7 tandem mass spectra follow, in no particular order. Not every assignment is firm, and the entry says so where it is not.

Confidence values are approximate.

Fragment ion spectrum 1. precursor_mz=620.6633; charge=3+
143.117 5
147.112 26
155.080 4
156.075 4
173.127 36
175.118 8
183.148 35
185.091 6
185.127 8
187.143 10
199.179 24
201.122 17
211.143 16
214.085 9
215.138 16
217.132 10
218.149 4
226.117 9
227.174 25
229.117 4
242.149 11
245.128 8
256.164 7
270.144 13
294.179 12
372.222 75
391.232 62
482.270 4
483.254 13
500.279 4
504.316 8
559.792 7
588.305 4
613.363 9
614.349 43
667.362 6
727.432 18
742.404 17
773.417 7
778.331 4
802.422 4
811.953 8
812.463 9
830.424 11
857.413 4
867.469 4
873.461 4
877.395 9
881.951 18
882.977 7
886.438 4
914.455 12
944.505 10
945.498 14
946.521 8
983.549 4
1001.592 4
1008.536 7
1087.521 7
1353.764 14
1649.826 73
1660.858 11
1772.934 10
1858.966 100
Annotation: y1 at 147.112, a2 at 173.127, b2 at 201.122, y2 at 218.149, int. PGA at 226.117, y4 at 372.222, y5-NH3 at 483.254, y5 at 500.279, b10(2+) at 559.792, y6 at 613.363, y7 at 742.404, y15(2+) at 830.424, y16 at 1772.934
Peptide call: SLCIPFKP[+15.9949]LCELQPGAK
Chance of being right: 40%
Other possibilities: SLCIP[+15.9949]FKPLCELQPGAK (30%); something unlisted (30%)
Localization is not certain.
Measured neutral mass: 1858.968 Da

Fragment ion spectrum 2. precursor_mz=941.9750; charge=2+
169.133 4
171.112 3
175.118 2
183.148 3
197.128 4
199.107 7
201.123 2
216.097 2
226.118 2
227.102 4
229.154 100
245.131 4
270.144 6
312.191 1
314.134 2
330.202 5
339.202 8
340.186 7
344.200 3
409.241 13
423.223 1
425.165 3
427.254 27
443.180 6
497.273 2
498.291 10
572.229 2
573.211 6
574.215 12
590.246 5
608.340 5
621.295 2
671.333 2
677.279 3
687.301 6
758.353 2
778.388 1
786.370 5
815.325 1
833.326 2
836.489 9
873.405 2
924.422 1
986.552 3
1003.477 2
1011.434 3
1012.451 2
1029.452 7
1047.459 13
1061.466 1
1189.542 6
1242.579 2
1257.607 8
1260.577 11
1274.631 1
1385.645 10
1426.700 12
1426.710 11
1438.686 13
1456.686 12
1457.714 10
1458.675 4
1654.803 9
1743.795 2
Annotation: y1 at 175.118, b4-H2O at 409.241, b4 at 427.254, b5 at 498.291, y14(2+) at 778.388, y12 at 1385.645, y13-H2O at 1438.686, y13 at 1456.686
Peptide call: LVDVAC[+31.9898]KHLTDTSHGVR
Chance of being right: 35%
Other possibilities: something unlisted (65%)
Measured neutral mass: 1881.935 Da

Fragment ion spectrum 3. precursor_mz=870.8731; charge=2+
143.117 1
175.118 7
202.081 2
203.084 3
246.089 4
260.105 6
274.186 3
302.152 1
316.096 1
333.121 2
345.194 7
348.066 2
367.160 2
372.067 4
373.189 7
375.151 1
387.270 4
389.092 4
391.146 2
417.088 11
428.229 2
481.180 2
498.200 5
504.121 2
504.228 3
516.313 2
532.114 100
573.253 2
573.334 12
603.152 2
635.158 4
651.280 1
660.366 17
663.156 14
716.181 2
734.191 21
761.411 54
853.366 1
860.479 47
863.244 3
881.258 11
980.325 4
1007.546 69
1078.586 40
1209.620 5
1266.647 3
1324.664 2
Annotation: y1 at 175.118, int. MA at 203.084, y2 at 274.186, int. TSGE at 375.151, y3 at 387.270, b4-H2O at 417.088, a5 at 504.121, y4 at 516.313, b5 at 532.114, y5 at 573.334, a6 at 635.158, y6 at 660.366, b6 at 663.156, b7-H2O at 716.181, b7 at 734.191, y7 at 761.411, y8 at 860.479, b8-H2O at 863.244, b8 at 881.258, b9 at 980.325, y9 at 1007.546, y10 at 1078.586, y11 at 1209.620
Peptide call: CP[+15.9949]DCD[-18.0106]MAFVTSGELVR
Chance of being right: 80%
Other possibilities: CPDCD[-18.0106]M[+15.9949]AFVTSGELVR (5%)
Localization is not certain.
From protein: Transcriptional repressor CTCF (CTCF, P49711); Measured neutral mass: 1739.732 Da

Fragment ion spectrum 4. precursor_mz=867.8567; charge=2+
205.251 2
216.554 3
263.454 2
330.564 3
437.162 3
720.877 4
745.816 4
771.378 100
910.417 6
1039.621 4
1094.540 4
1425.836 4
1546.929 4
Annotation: no assignments
Peptide call: no peptide assigned
Measured neutral mass: 1733.699 Da

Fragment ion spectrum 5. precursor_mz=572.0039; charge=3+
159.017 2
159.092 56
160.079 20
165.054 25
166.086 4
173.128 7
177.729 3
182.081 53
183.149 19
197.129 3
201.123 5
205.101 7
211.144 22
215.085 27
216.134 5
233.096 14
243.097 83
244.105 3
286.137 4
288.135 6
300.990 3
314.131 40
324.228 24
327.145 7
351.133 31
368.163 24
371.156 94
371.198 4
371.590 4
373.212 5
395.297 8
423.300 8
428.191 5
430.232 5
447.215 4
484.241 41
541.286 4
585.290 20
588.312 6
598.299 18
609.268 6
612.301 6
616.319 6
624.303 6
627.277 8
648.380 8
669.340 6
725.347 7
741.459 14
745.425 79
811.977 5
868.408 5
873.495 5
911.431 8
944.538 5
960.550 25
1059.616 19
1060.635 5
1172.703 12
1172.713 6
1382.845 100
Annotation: a2 at 205.101, b2-H2O at 215.085, b2 at 233.096, int. PIL at 324.228, y7(2+) at 373.212, int. VPIL at 423.300, y6 at 648.380, y14(2+) at 741.459, y7 at 745.425, y9 at 960.550, y10 at 1059.616, y11 at 1172.703, y13 at 1382.845
Peptide call: MTVPILVSKPPVFTGK
Chance of being right: 90%
Calculated monoisotopic mass: 1712.9899 Da; Cleavages seen: 7 of 15; From protein: Lipoamide acyltransferase component of branched-chain alpha-keto acid dehydrogenase complex, mitochondrial (DBT, P11182); Measured neutral mass: 1712.990 Da; Termini: one end was not made by the enzyme; Order not shown by the fragments: M1-T2, P4-I5, S8-K9, P11-K16

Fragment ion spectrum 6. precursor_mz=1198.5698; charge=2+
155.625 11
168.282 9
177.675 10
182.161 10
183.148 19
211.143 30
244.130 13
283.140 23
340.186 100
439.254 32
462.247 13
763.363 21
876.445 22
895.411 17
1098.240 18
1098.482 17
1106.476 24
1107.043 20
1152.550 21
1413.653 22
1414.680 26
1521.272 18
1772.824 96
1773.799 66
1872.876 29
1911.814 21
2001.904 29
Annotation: b3 at 283.140, int. PLE at 340.186, int. PLEV at 439.254, y7 at 763.363, y8 at 876.445, y10 at 1152.550, y12 at 1413.653, y15 at 1772.824
Peptide call: NAPLEVTEENFFEICDELGVK
Chance of being right: 90%
Calculated monoisotopic mass: 2395.1253 Da; Cleavages seen: 6 of 20; From protein: Heterogeneous nuclear ribonucleoprotein L (HNRNPL, P14866); Measured neutral mass: 2395.125 Da; Termini: one end was not made by the enzyme; Order not shown by the fragments: N1-P3, L4-V6, T7-E9, N10-F11, F12-E13, C15-K21

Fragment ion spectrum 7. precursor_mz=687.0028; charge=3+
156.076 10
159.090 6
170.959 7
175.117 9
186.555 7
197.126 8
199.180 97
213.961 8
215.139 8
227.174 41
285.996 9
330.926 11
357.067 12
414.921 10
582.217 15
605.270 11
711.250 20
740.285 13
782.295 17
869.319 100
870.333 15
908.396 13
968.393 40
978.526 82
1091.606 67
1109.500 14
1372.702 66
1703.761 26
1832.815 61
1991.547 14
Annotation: y1 at 175.117, a2 at 199.180, b2 at 227.174, y4 at 711.250, y5 at 782.295, y6 at 869.319, y15-NH3(2+) at 908.396, y7 at 968.393, b9 at 978.526, b10 at 1091.606, y14 at 1703.761, y15 at 1832.815
Peptide call: LIEGLSHEVIVSAAC[+305.0682]GR
Chance of being right: 85%
Other possibilities: something unlisted (15%)
Calculated monoisotopic mass: 2057.9874 Da; Cleavages seen: 8 of 16; From protein: Protein RCC2 (RCC2, Q9P258); Measured neutral mass: 2057.987 Da; Order not shown by the fragments: G4-V9, A14-G16

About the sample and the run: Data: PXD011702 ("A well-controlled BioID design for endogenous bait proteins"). The sample derives from Homo sapiens. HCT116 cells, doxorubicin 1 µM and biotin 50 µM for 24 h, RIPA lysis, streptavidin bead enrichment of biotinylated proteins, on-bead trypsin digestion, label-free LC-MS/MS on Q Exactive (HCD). The proteins were cleaved with trypsin. Mass spectrometer: Q Exactive. The peak lists were processed by MaxQuant, which moves fragments of known charge to their 1+ m/z.